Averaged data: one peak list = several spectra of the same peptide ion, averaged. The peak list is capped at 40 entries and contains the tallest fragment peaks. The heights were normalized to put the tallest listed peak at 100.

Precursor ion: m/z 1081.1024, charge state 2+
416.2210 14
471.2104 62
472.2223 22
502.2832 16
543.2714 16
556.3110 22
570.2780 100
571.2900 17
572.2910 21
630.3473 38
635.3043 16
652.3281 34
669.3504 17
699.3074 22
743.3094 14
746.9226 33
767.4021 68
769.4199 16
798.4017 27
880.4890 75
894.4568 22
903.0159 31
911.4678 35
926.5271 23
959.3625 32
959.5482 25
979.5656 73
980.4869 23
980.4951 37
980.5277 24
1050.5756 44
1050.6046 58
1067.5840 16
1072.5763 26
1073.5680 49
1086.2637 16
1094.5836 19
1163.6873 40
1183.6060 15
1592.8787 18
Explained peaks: y4 502.2832 | y5 +Q 630.3473 | y6 +H 767.4021 | y7 +L 880.4890 | y8 +V 979.5656 | y9 +A 1050.6046 | y10 +I 1163.6873 | y13 2+ +ELS 746.9226 | y16 2+ +NVV 903.0159 | y17 2+ +I 959.5482 | b4 471.2104 | b5 +V 570.2780 | b6 +V 669.3504 | b7 +E 798.4017 | b8 +L 911.4678 | b6-NH3 652.3281 | b8-NH3 894.4568 | b9-H2O 980.4951 | b10-NH3 1094.5836 | precursor-NH3 2+ 1072.5763 | b4 isotope 472.2223 | b5 isotope 571.2900
Peptide matches:
#1 DQINVVELSIAVLHQDIVR | very high
Molecular formula: C95H161N27O30; Theoretical neutral mass: 2160.1903 Da; Intensity explained: 69%; Bonds covered: 14 of 18; Residues whose order the peaks leave open: D1-Q2, D16-R19

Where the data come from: Organism of origin: Zea mays. Fragmentation = CID.